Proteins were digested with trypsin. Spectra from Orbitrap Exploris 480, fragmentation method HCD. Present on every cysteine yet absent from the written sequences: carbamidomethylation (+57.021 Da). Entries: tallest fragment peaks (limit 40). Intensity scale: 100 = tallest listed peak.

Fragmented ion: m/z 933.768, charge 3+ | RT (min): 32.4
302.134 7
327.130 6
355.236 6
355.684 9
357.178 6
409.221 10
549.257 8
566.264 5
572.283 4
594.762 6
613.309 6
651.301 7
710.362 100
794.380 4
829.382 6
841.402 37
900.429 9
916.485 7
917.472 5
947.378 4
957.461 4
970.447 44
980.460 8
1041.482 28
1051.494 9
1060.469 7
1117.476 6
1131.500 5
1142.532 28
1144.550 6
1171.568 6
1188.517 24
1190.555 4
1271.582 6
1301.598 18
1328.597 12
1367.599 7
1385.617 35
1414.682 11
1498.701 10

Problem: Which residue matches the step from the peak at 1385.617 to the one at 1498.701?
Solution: With a residue mass of 113.084, leucine or isoleucine (L/I) matches the gap of 113.084.

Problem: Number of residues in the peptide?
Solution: A total of 27 residues.

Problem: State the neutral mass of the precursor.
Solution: It comes to 2798.282 Da, via (m/z − 1.00728) × 3.

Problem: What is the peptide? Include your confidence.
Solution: GIALGCEQAGCALLGGETAEMPGFYAR, probability 99%

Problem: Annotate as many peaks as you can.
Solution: 409.22 = y3 | 613.31 = y5 | 710.36 = y6 | 355.68 = y6 2+ | 841.40 = y7 | 970.45 = y8 | 1041.48 = y9 | 1142.53 = y10 | 1271.58 = y11 | 1328.60 = y12 | 1385.62 = y13 | 1498.70 = y14 | 355.24 = b4 | 572.28 = b6 | 829.38 = b8 | 900.43 = b9 | 1117.48 = b11 | 1188.52 = b12 | 1301.60 = b13 | 1414.68 = b14 | 1367.60 = y13-H2O | 302.13 = ETA internal | 357.18 = LGGE internal